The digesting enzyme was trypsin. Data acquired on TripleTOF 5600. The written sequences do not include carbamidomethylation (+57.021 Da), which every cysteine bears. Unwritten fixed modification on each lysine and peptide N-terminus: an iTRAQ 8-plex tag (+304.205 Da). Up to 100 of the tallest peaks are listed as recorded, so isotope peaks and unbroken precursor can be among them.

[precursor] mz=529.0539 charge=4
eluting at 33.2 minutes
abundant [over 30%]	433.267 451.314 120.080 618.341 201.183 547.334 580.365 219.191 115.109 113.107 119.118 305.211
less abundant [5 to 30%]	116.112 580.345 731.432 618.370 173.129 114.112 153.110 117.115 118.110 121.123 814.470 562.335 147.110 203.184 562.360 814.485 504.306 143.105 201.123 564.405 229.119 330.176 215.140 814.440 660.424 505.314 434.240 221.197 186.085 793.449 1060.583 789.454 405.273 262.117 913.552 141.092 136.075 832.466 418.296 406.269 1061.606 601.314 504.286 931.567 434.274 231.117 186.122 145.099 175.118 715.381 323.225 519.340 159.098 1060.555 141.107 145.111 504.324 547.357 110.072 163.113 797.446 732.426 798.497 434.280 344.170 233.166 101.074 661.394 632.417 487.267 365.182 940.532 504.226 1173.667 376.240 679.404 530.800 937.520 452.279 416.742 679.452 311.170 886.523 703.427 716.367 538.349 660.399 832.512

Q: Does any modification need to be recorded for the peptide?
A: Negative.

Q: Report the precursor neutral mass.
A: Take the m/z, subtract 1.00728, multiply what remains by 4, and you get 2112.186 Da.

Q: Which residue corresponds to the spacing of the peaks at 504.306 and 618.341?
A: Taking the difference yields 114.035, in agreement with asparagine (N), residue mass 114.043.

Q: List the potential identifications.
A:
- QANITVELFNVEK [99%]

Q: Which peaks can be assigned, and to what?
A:
m/z 433.267: b1
m/z 451.314: y1
m/z 618.341: b3
m/z 580.365: y2
m/z 115.109: reporter
m/z 113.107: reporter
m/z 119.118: reporter
m/z 305.211: whole tag
m/z 116.112: reporter
m/z 731.432: b4
m/z 114.112: reporter
m/z 117.115: reporter
m/z 118.110: reporter
m/z 121.123: reporter
m/z 814.470: b5-H2O
m/z 562.360: y2-H2O
m/z 504.306: b2
m/z 793.449: y4
m/z 1060.583: b7
m/z 405.273: a1
m/z 913.552: b6-H2O
m/z 832.466: b5
m/z 601.314: b3-NH3
m/z 931.567: b6
m/z 434.274: b1 iso1
m/z 434.280: y1-NH3
m/z 940.532: y5
m/z 1173.667: b8